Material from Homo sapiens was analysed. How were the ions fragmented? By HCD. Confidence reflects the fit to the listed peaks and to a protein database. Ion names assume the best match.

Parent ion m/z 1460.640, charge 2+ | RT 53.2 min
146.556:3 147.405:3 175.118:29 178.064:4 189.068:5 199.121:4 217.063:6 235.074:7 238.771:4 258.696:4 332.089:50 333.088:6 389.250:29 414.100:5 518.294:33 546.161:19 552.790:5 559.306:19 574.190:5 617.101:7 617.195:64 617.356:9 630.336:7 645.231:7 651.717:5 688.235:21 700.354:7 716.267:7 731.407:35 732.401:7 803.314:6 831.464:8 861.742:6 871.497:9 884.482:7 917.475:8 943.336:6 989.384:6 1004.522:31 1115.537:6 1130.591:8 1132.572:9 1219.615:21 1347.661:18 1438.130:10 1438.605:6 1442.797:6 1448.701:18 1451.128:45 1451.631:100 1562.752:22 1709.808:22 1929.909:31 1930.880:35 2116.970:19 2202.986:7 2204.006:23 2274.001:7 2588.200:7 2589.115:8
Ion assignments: 175.118 -> y1; 389.250 -> y3; 518.294 -> y4; 617.356 -> y5; 731.407 -> y6; 917.475 -> y7; 1004.522 -> y8; 1132.572 -> y9; 1219.615 -> y10; 1347.661 -> y11; 1448.701 -> y12; 1562.752 -> y13; 1709.808 -> y14; 1929.909 -> y16; 2202.986 -> y18; 1115.537 -> y9-NH3; 1451.631 -> parent-H2O++
Peptide: MSDQNAASWGYFNTQSQSWNVETLR 90%
Modifications: none | Theoretical neutral mass: 2919.2882 Da | Share of listed intensity explained: 46% | Cleavages seen: 15 of 24 | Protein's organism: Homo sapiens | Order not shown by the fragments: M1-A7, S8-W9, G10-Y11, T23-L24